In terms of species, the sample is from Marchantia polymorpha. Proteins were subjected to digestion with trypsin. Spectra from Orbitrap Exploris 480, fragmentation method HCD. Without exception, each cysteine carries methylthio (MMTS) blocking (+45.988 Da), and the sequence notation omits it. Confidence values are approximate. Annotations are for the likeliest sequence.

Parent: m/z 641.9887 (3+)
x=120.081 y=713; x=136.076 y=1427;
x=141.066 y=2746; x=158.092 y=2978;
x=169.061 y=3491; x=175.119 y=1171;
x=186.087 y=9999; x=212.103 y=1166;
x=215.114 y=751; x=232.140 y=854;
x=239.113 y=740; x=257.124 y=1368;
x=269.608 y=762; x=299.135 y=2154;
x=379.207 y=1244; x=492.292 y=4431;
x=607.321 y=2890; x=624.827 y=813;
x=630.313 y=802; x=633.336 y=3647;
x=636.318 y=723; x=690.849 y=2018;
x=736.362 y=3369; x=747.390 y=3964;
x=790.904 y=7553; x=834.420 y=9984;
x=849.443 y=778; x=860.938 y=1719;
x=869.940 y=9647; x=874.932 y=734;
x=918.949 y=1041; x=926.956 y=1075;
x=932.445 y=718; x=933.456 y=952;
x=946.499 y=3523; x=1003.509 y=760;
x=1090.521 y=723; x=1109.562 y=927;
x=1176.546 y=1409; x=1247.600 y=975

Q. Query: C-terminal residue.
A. It is arginine (R).

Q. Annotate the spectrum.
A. imm F 120.08; imm Y 136.08; a2 158.09; b2-NH3 169.06; y1 175.12; b2 186.09; y2-NH3 215.11; y2 232.14; b3-H2O 239.11; b3 257.12; y3 379.21; y4 492.29; y5 607.32; y10-NH3 2+ 624.83; y10 2+ 633.34; precursor-NH3 3+ 636.32; y11 2+ 690.85; y6 736.36; y12 2+ 747.39; y13 2+ 790.90; y14 2+ 834.42; y7 849.44; y15-H2O 2+ 860.94; y15 2+ 869.94; y16 2+ 926.96; y8 946.50; y9 1109.56

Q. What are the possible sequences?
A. ANASSLDRYPLEDLFGR [0.99]